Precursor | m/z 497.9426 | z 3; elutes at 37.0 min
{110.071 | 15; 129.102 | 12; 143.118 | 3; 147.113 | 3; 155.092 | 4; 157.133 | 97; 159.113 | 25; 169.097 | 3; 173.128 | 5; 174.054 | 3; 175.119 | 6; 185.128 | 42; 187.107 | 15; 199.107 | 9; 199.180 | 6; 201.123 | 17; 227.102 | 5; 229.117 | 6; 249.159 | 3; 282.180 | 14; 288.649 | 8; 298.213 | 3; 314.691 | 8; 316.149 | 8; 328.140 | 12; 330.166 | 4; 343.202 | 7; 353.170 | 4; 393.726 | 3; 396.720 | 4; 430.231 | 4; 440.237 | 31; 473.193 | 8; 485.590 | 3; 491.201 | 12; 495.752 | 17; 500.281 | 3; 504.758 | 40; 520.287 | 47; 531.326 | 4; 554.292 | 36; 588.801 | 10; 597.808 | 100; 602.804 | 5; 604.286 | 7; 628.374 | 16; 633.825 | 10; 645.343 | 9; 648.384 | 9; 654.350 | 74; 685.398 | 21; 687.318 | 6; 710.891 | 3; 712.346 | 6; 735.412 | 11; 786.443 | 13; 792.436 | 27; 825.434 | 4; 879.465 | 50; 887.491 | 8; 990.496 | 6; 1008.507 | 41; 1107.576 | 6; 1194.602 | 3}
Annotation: 157.133: a2, 159.113: internal-SV-CO, 169.097: internal-SV-H2O, 173.128: internal-LS-CO, 175.119: y1, 185.128: b2, 187.107: internal-SV, 201.123: internal-LS, 229.117: internal-VE, 298.213: b3, 316.149: internal-SVE, 396.720: y7++, 440.237: y8++, 495.752: y9-H2O++, 504.758: y9++, 520.287: y4, 554.292: y10++, 588.801: y11-H2O++, 597.808: y11++, 645.343: y12-H2O++, 648.384: y5, 654.350: y12++, 710.891: y13++, 735.412: y6, 792.436: y7, 879.465: y8, 990.496: y9-H2O, 1008.507: y9, 1107.576: y10, 1194.602: y11
Rank 1: ALLSVESGSKPFTR
How sure: 99%
Formula: C66H110N18O21
Error: -2.2 ppm
Explained intensity: 75%
Bond coverage: 11 of 13
Neutral mass: 1490.806 Da

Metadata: The sample: run type: standard. Frag. method: HCD. Source: synthetic peptides.